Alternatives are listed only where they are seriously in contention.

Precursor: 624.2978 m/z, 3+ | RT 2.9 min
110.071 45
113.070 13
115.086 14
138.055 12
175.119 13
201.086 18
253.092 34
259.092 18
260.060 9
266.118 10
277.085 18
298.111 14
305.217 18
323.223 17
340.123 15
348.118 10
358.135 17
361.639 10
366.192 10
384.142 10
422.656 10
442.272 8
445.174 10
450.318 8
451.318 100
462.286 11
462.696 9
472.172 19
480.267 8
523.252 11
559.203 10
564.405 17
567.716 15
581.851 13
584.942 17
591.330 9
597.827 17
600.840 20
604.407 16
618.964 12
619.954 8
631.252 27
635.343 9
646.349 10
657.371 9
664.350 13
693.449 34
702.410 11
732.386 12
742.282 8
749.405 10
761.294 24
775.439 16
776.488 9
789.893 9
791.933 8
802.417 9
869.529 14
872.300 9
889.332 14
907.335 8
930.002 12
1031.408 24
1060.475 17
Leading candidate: DHSYQEEAAM[Oxidation]ELK[TMTpro] (high, 99%)
Modified residues: oxidation on M10 and a TMTpro tag on K13
Theoretical neutral mass: 1869.8739 Da
Intensity explained: 39%
Cleavages seen: 8 of 12
From protein: Myelin-oligodendrocyte glycoprotein (MOG, Q16653)
Protein's organism: Homo sapiens
Residues the ladder does not order: D1-H2, Y4-Q5
Peak annotations: y1 451.318, immonium H 110.071, y3 693.449, b2 253.092, b5 631.252, b9 1031.408, b8-NH3 2+ 472.172, cleaved tag 305.217, y2 564.405, b3 340.123, b7 889.332, b7 2+ 445.174, b7-NH3 872.300, y4-CH4SO 776.488, b6-H2O 742.282

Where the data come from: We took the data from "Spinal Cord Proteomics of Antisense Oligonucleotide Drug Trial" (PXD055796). The material is from Homo sapiens. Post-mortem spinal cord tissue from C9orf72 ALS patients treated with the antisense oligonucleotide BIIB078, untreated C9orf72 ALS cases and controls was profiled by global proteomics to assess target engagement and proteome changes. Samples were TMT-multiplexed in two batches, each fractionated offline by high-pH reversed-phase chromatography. Experimental condition: run type: fraction series; material: spinal cord tissue; extract: high-pH reversed-phase peptide fraction; fraction: 25. Digestion was done with trypsin. Instrument: Orbitrap Astral, HCD.